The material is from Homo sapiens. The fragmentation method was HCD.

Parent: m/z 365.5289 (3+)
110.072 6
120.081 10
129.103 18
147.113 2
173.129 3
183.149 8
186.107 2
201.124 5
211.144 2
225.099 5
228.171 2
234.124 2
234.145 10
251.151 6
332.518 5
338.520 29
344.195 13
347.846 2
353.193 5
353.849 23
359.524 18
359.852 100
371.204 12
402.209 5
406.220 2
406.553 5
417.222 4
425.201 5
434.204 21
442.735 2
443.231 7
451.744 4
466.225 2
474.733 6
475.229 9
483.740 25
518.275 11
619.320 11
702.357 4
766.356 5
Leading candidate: KVTM[Oxidation]TFHSK
Confidence in the match: 0.99
Modified residues: oxidation on M4
Elemental formula: C48H79N13O14S
Mass error: +5.3 ppm
Backbone bonds with an ion: 8 of 8
What each peak is: 359.852 (prec-NH3+++); 483.740 (y8++); 434.204 (y7++); 359.524 (prec-H2O+++); 129.103 (y1-H2O); 344.195 (prec-CH4SO+++); 371.204 (y3); 518.275 (y4); 619.320 (y5); 234.145 (y2); 120.081 (imm F); 475.229 (y8-NH3++); 110.072 (imm H); 474.733 (b8++); 425.201 (y7-H2O++); 353.193 (y3-H2O); 225.099 (int. HS); 766.356 (y6); 201.124 (int. VT); 402.209 (y7-CH4SO++); 702.357 (y6-CH4SO); 451.744 (y8-CH4SO++); 173.129 (int. VT-CO); 147.113 (y1); 466.225 (b8-NH3++); 228.171 (b2); 186.107 (y3++); 211.144 (b2-NH3)